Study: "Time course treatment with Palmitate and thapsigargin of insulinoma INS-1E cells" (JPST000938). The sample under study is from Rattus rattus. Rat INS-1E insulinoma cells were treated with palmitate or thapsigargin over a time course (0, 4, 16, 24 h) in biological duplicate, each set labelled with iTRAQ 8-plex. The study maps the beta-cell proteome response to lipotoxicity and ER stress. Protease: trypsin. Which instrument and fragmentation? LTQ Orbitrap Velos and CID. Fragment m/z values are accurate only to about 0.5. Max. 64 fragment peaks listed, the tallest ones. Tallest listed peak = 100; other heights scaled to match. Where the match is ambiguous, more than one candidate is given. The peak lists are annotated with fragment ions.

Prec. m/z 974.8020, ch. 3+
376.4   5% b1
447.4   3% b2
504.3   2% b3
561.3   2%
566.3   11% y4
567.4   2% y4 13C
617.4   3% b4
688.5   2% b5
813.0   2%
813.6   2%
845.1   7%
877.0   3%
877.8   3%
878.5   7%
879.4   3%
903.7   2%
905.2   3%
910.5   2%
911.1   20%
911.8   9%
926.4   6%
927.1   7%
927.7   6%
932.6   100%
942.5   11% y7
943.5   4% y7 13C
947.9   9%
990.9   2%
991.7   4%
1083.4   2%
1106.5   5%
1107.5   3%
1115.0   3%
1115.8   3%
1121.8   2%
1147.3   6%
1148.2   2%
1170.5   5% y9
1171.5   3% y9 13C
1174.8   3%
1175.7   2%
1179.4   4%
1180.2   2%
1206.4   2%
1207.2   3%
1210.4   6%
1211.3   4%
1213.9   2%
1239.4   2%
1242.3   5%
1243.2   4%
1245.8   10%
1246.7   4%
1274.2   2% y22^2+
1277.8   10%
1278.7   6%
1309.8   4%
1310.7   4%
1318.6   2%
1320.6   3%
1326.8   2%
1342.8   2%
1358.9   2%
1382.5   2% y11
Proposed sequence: (itraq8)-AAGLATM(diox)ISTMRPDIDNM(ox)DEYVR, probability 0.20; (itraq8)-AAGLATMISTM(diox)RPDIDNM(ox)DEYVR, probability 0.20; something else, probability 0.60
The fragments leave the site open.
Measured neutral mass: 2921.384 Da